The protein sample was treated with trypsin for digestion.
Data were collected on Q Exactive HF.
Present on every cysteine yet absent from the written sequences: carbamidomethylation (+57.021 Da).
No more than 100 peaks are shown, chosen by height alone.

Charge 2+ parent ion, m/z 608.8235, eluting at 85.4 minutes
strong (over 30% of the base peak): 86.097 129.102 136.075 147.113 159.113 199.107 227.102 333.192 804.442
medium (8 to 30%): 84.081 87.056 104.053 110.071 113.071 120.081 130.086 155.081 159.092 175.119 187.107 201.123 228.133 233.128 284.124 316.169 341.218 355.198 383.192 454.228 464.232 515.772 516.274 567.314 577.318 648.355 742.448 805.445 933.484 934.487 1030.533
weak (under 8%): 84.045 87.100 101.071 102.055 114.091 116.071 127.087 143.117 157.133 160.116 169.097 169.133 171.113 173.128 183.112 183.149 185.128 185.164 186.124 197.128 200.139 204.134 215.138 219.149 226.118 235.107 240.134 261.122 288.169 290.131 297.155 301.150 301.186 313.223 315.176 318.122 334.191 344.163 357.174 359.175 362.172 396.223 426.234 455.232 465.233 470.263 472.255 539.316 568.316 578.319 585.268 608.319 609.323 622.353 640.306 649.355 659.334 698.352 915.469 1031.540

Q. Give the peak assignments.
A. 147.11: y1 | 333.19: y2 | 464.23: y3 | 577.32: y4 | 648.36: y5 | 804.44: y7 | 933.48: y8 | 1030.53: y9 | 515.77: y9++ | 187.11: b2 | 129.10: y1-H2O | 130.09: y1-NH3 | 316.17: y2-NH3 | 915.47: y8-H2O | 169.10: b2-H2O | 159.11: a2 | 143.12: int. VA-CO | 157.13: int. AI-CO | 169.13: int. VP-CO | 171.11: int. VA | 185.13: int. AI | 197.13: int. VP | 199.11: int. PE-CO | 227.10: int. PE | 228.13: int. GVA | 284.12: int. PEG | 341.22: int. GVAI | 357.17: int. EGVA | 383.19: int. VPEG | 454.23: int. PEGVA | 567.31: int. PEGVAI | 84.05: imm(E-H2O) | 84.08: imm(K-NH3) | 86.10: imm(L/I) | 102.06: imm(E) | 104.05: imm(M) | 159.09: imm(W) | 87.10: imm(L/I) iso1 | 160.12: a2 iso1 | 455.23: int. PEGVA iso1 | 465.23: y3 iso1 | 516.27: y9++ iso1 | 568.32: int. PEGVAI iso1 | 578.32: y4 iso1 | 649.36: y5 iso1 | 805.45: y7 iso1 | 934.49: y8 iso1 | 1031.54: y9 iso1

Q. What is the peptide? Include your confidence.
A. SVPEGVAIMWK, secure

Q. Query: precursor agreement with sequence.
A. With a calculated m/z of 608.8234, the error comes to +0.2 ppm.